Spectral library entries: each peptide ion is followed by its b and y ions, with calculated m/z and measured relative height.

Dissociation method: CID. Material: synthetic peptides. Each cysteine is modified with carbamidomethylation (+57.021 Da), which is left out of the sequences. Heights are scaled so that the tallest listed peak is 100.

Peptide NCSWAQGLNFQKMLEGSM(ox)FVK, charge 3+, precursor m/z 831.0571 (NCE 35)
813.381, 100 = y_7+
872.942, 94 = y_15++
936.971, 58 = y_16++
684.339, 57 = y_6+
783.353, 30 = b_13++
1057.506, 27 = y_9+
787.889, 27 = y_13++
926.465, 25 = y_8+
275.081, 22 = b_2+
804.309, 21 = b_7+
917.393, 19 = b_8+
593.304, 17 = y_10++
730.867, 16 = y_12++
747.288, 16 = b_6+
1173.029, 12 = b_20++
548.192, 12 = b_4+
619.229, 11 = b_5+
1031.436, 10 = b_9+
1178.505, 8 = b_10+
362.113, 8 = b_3+
1306.563, 8 = b_11+
627.317, 7 = y_5+
1049.961, 7 = b_18++
540.285, 6 = y_4+
976.443, 5 = b_17++
657.333, 4 = y_11++
393.250, 4 = y_3+
1189.061, 4 = y_20++
1185.601, 4 = y_10+
407.194, 2 = y_7++
839.895, 2 = b_14++
844.431, 2 = y_14++
1460.728, 2 = y_12+
529.256, 1 = y_9++
246.181, 1 = y_2+
1434.658, 1 = b_12+
1313.659, 1 = y_11+
463.736, 1 = y_8++
1574.771, 1 = y_13+

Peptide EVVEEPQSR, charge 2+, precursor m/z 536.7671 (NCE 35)
487.262, 100 = y_4+
616.305, 57 = y_5+
745.348, 43 = y_6+
422.712, 39 = y_7++
229.118, 20 = b_2+
844.416, 19 = y_7+
586.272, 8 = b_5+
457.229, 7 = b_4+
262.151, 6 = y_2+
328.187, 6 = b_3+
175.119, 6 = y_1+
472.246, 6 = y_8++
373.177, 5 = y_6++
898.415, 4 = b_8+
244.135, 4 = y_4++
390.210, 2 = y_3+
811.383, 1 = b_7+
308.656, 1 = y_5++
943.484, 1 = y_8+
683.325, 1 = b_6+

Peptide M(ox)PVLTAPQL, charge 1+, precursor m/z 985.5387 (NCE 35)
629.333, 100 = b_6+
357.213, 26 = y_3+
854.444, 24 = b_8+
642.382, 17 = y_6+
457.248, 16 = b_4+
558.296, 15 = b_5+
428.250, 9 = y_4+
741.451, 7 = y_7+
529.298, 6 = y_5+
726.385, 6 = b_7+
344.164, 6 = b_3+
838.503, 1 = y_8+

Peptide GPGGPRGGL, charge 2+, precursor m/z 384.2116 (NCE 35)
613.342, 100 = y_7+
499.299, 53 = y_5+
355.701, 50 = y_8++
269.124, 28 = b_4+
556.320, 25 = y_6+
155.081, 21 = b_2+
307.174, 16 = y_7++
212.103, 11 = b_3+
366.177, 7 = b_5+
522.278, 5 = b_6+
636.321, 5 = b_8+
318.664, 5 = b_8++
250.153, 5 = y_5++
132.102, 3 = y_1+
579.300, 2 = b_7+
402.246, 2 = y_4+
246.145, 1 = y_3+
189.123, 1 = y_2+
290.154, 1 = b_7++
278.664, 1 = y_6++
261.643, 1 = b_6++
710.394, 1 = y_8+

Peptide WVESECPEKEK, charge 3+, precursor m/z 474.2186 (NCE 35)
568.250, 100 = y_9++
617.785, 33 = y_10++
395.692, 14 = y_6++
503.729, 11 = y_8++
286.155, 10 = b_2+
630.346, 6 = y_5+
460.213, 5 = y_7++
631.272, 4 = b_5+
637.772, 4 = b_10++
315.676, 2 = y_5++
415.198, 2 = b_3+
202.629, 1 = y_3++
404.250, 1 = y_3+
790.376, 1 = y_6+
791.303, 1 = b_6+
276.155, 1 = y_2+
147.113, 1 = y_1+
502.230, 1 = b_4+
573.250, 1 = b_9++
533.293, 1 = y_4+
1145.493, 1 = b_9+
1017.398, 1 = b_8+
1006.451, 1 = y_8+
919.419, 1 = y_7+

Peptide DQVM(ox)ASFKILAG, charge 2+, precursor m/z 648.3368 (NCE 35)
610.821, 100 = b_11++
575.302, 51 = b_10++
561.234, 18 = b_5+
518.760, 16 = b_9++
1036.513, 14 = b_9+
1149.597, 9 = b_10+
795.334, 5 = b_7+
953.512, 5 = y_9+
501.340, 5 = y_5+
806.477, 5 = y_8+
735.440, 4 = y_7+
490.197, 4 = b_4+
590.823, 3 = y_11++
923.429, 3 = b_8+
1052.581, 3 = y_10+
244.093, 3 = b_2+
526.794, 3 = y_10++
343.161, 2 = b_3+
462.218, 2 = b_8++
260.160, 2 = y_3+
373.245, 1 = y_4+
477.260, 1 = y_9++
368.224, 1 = y_7++
648.266, 1 = b_6+
648.408, 1 = y_6+
1180.639, 1 = y_11+
1220.634, 1 = b_11+

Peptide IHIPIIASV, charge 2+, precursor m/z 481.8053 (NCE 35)
423.266, 100 = b_8++
758.492, 65 = b_7+
687.455, 45 = b_6+
205.118, 36 = y_2+
379.750, 27 = b_7++
845.524, 21 = b_8+
276.155, 20 = y_3+
574.371, 16 = b_5+
389.239, 12 = y_4+
364.234, 10 = b_3+
599.376, 6 = y_6+
251.150, 3 = b_2+
712.460, 2 = y_7+
425.263, 1 = y_8++
344.231, 1 = b_6++
502.324, 1 = y_5+
461.287, 1 = b_4+
231.147, 1 = b_4++

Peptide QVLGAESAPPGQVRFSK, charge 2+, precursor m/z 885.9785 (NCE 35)
1015.568, 100 = y_9+
772.415, 20 = y_15++
1173.637, 16 = y_11+
1086.605, 13 = y_10+
756.389, 12 = b_8+
381.213, 12 = y_3+
715.873, 10 = y_14++
812.926, 10 = b_16++
918.516, 9 = y_8+
821.463, 7 = y_7+
821.949, 7 = y_16++
1302.680, 6 = y_12+
636.383, 6 = y_5+
508.288, 5 = y_9++
537.314, 5 = y_4+
1430.739, 5 = y_14+
598.320, 4 = b_6+
853.441, 4 = b_9+
685.352, 4 = b_7+
1543.823, 3 = y_15+
1135.574, 3 = b_12+
651.844, 2 = y_12++
341.218, 2 = b_3+
1373.717, 2 = y_13+
769.410, 2 = b_15++
1234.643, 2 = b_13+
1390.744, 2 = b_14+
687.362, 1 = y_13++
587.322, 1 = y_11++
398.240, 1 = b_4+
469.277, 1 = b_5+
764.441, 1 = y_6+
1624.844, 1 = b_16+
695.875, 1 = b_14++
1007.516, 1 = b_11+
1537.812, 1 = b_15+
950.494, 1 = b_10+
1642.891, 1 = y_16+

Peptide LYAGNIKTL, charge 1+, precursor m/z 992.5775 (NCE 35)
861.483, 100 = b_8+
632.340, 74 = b_6+
474.329, 33 = y_4+
716.430, 33 = y_7+
760.435, 31 = b_7+
645.393, 15 = y_6+
361.245, 15 = y_3+
519.256, 11 = b_5+
879.493, 8 = y_8+
588.372, 5 = y_5+
348.192, 1 = b_3+
405.213, 1 = b_4+

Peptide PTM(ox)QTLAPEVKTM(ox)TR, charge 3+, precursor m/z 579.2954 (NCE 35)
489.258, 100 = y_8++
769.389, 82 = y_13++
524.250, 65 = y_4+
524.776, 65 = y_9++
376.210, 48 = y_6++
695.872, 43 = y_12++
631.842, 38 = y_11++
819.913, 33 = y_14++
759.371, 27 = b_7+
652.345, 19 = y_5+
977.508, 19 = y_8+
751.413, 18 = y_6+
688.333, 15 = b_6+
985.466, 14 = b_9+
474.202, 13 = b_4+
326.676, 13 = y_5++
199.108, 7 = b_2+
1048.546, 5 = y_9+
346.143, 5 = b_3+
276.167, 4 = y_2+
1084.534, 4 = b_10+
880.456, 3 = y_7+
423.202, 3 = y_3+
440.731, 2 = y_7++
856.423, 2 = b_8+
212.105, 1 = y_3++
781.384, 1 = b_14++
262.628, 1 = y_4++
1161.630, 1 = y_10+
657.342, 1 = b_12++
175.119, 1 = y_1+
1212.629, 1 = b_11+
1262.677, 1 = y_11+

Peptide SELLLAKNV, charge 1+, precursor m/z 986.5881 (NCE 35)
869.509, 100 = b_8+
627.371, 46 = b_6+
556.334, 23 = b_5+
431.261, 17 = y_4+
755.466, 16 = b_7+
770.513, 15 = y_7+
443.250, 13 = b_4+
544.345, 12 = y_5+
360.224, 12 = y_3+
330.166, 8 = b_3+
657.429, 7 = y_6+
899.556, 1 = y_8+

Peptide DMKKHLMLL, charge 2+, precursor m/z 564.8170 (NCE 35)
499.270, 100 = b_8++
884.448, 27 = b_7+
442.728, 18 = b_7++
997.532, 13 = b_8+
754.464, 11 = y_6+
507.304, 11 = y_8++
375.170, 11 = b_3+
245.186, 9 = y_2+
489.311, 9 = y_4+
503.265, 8 = b_4+
441.783, 7 = y_7++
882.559, 6 = y_7+
247.075, 4 = b_2+
753.408, 3 = b_6+
376.226, 3 = y_3+
377.207, 2 = b_6++
626.369, 1 = y_5+
252.136, 1 = b_4++
640.324, 1 = b_5+